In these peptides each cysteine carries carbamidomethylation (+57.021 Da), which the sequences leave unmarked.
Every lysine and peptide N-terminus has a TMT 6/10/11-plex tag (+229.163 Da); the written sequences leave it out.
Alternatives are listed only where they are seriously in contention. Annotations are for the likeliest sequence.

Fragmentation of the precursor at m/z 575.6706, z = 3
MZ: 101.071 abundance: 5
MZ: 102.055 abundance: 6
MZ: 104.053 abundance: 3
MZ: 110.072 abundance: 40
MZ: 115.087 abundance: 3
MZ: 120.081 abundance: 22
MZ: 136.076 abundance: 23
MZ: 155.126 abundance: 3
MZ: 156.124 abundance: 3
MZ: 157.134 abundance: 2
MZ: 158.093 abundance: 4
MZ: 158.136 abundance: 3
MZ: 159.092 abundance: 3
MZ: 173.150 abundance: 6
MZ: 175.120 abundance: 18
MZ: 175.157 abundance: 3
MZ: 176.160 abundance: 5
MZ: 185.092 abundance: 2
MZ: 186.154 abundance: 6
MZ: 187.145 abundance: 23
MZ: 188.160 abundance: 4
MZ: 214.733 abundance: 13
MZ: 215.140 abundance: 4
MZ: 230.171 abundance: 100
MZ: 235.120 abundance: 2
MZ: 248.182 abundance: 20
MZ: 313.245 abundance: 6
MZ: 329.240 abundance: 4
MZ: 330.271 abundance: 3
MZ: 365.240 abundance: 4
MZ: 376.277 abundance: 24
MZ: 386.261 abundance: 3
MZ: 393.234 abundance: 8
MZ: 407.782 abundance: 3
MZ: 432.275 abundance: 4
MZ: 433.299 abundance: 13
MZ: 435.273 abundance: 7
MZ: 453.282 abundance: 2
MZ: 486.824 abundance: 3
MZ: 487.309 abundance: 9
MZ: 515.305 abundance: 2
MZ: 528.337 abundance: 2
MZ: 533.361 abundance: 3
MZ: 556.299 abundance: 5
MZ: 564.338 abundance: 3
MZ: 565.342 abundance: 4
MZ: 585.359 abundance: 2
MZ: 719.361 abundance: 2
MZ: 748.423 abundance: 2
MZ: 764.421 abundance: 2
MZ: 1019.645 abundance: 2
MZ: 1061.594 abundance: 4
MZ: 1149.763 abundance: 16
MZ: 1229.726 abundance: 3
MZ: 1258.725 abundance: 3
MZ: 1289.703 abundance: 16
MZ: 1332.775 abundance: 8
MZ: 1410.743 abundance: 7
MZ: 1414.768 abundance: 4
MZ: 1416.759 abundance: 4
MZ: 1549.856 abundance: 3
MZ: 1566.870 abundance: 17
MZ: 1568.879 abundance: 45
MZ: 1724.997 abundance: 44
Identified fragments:
376.277	y1 +K
585.359	y5(2+)
1332.775	y6 +Y
393.234	b1 +Y
556.299	b2 +Y
719.361	b3 +Y
365.240	a1
1724.997	precursor
136.076	imm Y
159.092	imm W
230.171	intact tag
Hits:
#1 YYYSWKK	90%
Molecular formula: C77[13C]12H128N13[15N]3O18
Calculated mass: 1723.9906 Da
Share of listed intensity explained: 36%
Backbone bonds with an ion: 4 of 6
Order not fixed by the main ion series: S4-K6

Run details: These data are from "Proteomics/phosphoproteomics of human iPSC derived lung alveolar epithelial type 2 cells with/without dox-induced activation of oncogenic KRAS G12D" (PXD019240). This one is from Homo sapiens. The digesting enzyme was trypsin. The mass spectrometer used for acquisition was Q Exactive HF-X. Charge deconvolution was applied to those fragments whose charge was readable.